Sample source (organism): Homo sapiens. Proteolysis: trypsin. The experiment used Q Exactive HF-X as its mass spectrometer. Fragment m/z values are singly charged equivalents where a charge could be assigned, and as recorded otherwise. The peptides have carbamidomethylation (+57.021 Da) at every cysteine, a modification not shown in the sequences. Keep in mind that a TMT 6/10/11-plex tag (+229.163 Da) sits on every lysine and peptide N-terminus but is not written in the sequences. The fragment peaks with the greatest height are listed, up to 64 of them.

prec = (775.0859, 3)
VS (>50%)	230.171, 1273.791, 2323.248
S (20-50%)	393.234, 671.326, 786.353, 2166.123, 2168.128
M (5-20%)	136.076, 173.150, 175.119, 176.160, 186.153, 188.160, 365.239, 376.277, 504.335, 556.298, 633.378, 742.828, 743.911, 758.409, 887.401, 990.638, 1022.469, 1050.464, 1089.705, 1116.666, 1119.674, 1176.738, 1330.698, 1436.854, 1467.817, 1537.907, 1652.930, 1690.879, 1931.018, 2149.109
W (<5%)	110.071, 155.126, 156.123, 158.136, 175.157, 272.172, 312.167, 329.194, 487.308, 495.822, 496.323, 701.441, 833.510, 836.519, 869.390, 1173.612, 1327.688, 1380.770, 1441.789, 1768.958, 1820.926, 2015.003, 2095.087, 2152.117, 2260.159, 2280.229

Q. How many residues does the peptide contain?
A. 13 residues.

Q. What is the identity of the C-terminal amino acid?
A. Lysine [K].

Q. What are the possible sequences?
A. YYDDTYPSVKEQK - confident

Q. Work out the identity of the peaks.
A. 136.076 (Y immonium), 230.171 (tag ion), 365.239 (a1), 376.277 (y1), 393.234 (b1), 487.308 (y2-17), 495.822 (y4(2+)), 496.323 (y4(2+) isotope), 504.335 (y2), 556.298 (b2), 633.378 (y3), 671.326 (b3), 786.353 (b4), 869.390 (b5-18), 887.401 (b5), 990.638 (y4), 1022.469 (a6), 1050.464 (b6), 1089.705 (y5), 1176.738 (y6), 1273.791 (y7), 1436.854 (y8), 1537.907 (y9), 1652.930 (y10), 1690.879 (b10), 1931.018 (y12), 2323.248 (precursor)